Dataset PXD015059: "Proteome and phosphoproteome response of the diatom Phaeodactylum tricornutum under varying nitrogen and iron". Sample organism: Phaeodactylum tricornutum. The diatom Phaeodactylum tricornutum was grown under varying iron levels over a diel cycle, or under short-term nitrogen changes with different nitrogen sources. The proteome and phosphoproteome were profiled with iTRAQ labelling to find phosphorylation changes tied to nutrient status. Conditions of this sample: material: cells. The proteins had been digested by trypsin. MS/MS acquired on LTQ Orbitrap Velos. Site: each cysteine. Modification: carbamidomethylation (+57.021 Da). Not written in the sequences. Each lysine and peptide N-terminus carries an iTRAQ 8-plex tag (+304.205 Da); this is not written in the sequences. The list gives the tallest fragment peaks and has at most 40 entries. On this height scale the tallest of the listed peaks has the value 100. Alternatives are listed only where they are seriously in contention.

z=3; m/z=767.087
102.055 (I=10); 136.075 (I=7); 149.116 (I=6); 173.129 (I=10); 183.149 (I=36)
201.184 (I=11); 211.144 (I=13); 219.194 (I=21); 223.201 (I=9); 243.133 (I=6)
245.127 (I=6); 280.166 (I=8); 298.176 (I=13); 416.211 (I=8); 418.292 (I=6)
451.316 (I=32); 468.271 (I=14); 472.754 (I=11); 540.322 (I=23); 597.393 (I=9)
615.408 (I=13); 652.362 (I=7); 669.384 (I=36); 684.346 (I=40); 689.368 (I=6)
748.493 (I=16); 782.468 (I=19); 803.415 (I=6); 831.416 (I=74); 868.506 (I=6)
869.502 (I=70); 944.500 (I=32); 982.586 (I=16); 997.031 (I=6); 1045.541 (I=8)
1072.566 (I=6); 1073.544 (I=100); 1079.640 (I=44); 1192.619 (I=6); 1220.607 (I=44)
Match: YSEFIEFPISIW[Dioxidation]K (probable)
PTMs: dioxidation on W12 | Elemental formula: C97[13C]14H163N21[15N]2O29 | Calculated mass: 2298.2397 Da | Intensity explained: 82% | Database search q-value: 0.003 | Protein: Heat shock protein Hsp90 (HSP90, B7GEF7) | Residues: 254-266 | Measured neutral mass: 2298.239 Da
Ions assigned:
102.055 → immonium E
136.075 → immonium Y
183.149 → int(PI-CO)
211.144 → int(PI)
243.133 → int(IE)
245.127 → int(FP)
280.166 → int(PIS-H2O)
298.176 → int(PIS)
451.316 → y1
468.271 → b1
540.322 → y6^2
652.362 → y2-NH3
669.384 → y2
684.346 → b3
782.468 → y3
831.416 → b4
869.502 → y4
944.500 → b5
982.586 → y5
1045.541 → a6
1073.544 → b6
1079.640 → y6
1192.619 → a7
1220.607 → b7